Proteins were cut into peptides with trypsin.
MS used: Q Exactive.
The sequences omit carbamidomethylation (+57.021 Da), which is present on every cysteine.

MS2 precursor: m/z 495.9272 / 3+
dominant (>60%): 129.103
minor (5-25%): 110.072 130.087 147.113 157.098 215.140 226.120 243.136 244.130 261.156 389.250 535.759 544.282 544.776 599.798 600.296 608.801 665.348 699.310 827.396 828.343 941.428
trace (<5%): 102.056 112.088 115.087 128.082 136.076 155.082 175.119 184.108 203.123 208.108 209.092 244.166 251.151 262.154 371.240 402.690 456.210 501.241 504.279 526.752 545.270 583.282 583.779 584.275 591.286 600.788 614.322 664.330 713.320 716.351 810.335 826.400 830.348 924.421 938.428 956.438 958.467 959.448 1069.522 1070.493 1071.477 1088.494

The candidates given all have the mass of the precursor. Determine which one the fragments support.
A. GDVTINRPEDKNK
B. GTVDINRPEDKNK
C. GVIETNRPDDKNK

GVIETNRPDDKNK (C). Matched b and y ions by option: 5 for A, 5 for B and 10 for C.

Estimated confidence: confident, 99%
Annotated peaks:
mz,ion
102.056,immonium E
112.088,immonium R-NH3
129.103,a2
130.087,y1-NH3
147.113,y1
157.098,b2
215.140,IE-CO internal
243.136,IE internal
244.130,y2-NH3
261.156,y2
371.240,y3-H2O
389.250,y3
456.210,PDDK internal
501.241,ETNR internal
504.279,y4
535.759,y9-NH3++
544.282,y9++
599.798,y10-H2O++
600.296,y10-NH3++
608.801,y10++
614.322,b6
665.348,y11++
716.351,y6
1069.522,y9-H2O